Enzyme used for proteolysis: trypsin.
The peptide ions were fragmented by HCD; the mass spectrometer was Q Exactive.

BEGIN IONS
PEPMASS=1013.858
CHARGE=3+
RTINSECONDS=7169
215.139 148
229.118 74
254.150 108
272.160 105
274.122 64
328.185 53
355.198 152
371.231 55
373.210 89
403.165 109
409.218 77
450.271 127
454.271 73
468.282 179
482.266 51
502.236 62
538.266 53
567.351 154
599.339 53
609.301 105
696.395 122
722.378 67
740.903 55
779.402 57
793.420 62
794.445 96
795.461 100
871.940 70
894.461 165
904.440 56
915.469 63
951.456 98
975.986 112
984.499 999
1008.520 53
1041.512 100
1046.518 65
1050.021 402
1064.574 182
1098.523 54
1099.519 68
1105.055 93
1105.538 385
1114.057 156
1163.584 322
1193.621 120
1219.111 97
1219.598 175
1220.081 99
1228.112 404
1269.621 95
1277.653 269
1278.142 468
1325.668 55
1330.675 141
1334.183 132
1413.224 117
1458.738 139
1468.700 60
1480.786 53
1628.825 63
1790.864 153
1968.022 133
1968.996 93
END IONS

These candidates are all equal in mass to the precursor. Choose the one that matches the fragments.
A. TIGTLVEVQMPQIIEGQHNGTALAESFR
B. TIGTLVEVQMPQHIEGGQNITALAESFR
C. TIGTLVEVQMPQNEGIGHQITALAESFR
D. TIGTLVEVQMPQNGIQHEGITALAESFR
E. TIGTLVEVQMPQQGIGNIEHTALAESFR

D = TIGTLVEVQMPQNGIQHEGITALAESFR.

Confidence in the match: very strong, 99%
Ion assignments:
  215.139 b2
  229.118 internal-VE
  254.150 b3-H2O
  272.160 b3
  328.185 internal-VEV
  355.198 b4-H2O
  371.231 internal-GTLV
  373.210 b4
  409.218 y3
  468.282 b5-H2O
  538.266 y4
  567.351 b6-H2O
  609.301 y5
  696.395 b7-H2O
  722.378 y6
  793.420 y7
  795.461 b8-H2O
  871.940 y16++
  894.461 y8
  915.469 b17-NH3++
  975.986 y18-NH3++
  984.499 y18++
  1041.512 y19-NH3++
  1050.021 y19++
  1064.574 y10
  1105.055 y20-H2O++
  1105.538 y20-NH3++
  1114.057 y20++
  1163.584 y21++
  1193.621 y11
  1219.111 y22-H2O++
  1219.598 y22-NH3++
  1228.112 y22++
  1277.653 y23++
  1325.668 y24-NH3++
  1330.675 y12
  1334.183 y24++
  1413.224 y26++
  1458.738 y13
  1628.825 y15
  1968.022 y18